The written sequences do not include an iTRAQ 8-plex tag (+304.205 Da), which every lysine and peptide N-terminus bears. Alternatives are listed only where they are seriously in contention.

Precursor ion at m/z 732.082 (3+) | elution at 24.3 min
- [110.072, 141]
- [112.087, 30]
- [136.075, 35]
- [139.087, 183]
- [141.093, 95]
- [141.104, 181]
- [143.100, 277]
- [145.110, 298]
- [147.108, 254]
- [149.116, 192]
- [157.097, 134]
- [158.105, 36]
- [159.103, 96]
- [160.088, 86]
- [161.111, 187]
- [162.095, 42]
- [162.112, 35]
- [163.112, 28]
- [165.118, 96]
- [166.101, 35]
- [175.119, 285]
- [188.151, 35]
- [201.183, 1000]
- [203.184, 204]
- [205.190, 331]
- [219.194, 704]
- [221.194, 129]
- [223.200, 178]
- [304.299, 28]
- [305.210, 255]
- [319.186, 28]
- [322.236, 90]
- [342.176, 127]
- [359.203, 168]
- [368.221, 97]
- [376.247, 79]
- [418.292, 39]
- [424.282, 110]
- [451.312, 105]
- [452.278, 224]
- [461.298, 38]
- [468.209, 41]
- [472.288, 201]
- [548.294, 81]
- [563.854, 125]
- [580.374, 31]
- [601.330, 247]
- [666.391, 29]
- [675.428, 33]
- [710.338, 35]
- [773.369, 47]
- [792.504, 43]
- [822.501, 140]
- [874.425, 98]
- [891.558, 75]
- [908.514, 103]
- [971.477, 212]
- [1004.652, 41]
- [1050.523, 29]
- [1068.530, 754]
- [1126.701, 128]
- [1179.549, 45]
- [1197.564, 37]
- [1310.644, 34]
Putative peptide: FKLEPPTGDELPSR
P(correct): 99%
Modified residues: only the fixed ones
Share of listed intensity explained: 35%
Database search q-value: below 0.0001
Taxon: Acanthochromis polyacanthus
Neutral mass: 2193.224 Da
Identified fragments: 1068.530 y10 | 175.119 y1 | 305.210 cleaved tag | 601.330 y5 | 452.278 b1 | 971.477 y9 | 472.288 y4 | 359.203 y3 | 1126.701 b4 | 342.176 y3-NH3 | 563.854 b4^2 | 424.282 a1 | 874.425 y8 | 773.369 y7 | 1179.549 y11-H2O | 468.209 int PPTGD | 1197.564 y11 | 1310.644 y12 | 675.428 int KLE | 112.087 imm(R-NH3) | 1050.523 y10-H2O

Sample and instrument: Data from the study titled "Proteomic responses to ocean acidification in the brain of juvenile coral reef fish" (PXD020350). The sample was sourced from Acanthochromis polyacanthus. Sample conditions: material: whole brain; time: juvenile, 5 weeks old; extract: protein, tryptic peptides, SCX fractionated; mixed channels: control and elevated CO2 (short-term, long-term, inter-generational) for sensitive and tolerant parental phenotypes. The peptides come from proteins digested with trypsin. Source instrument: Q Exactive HF.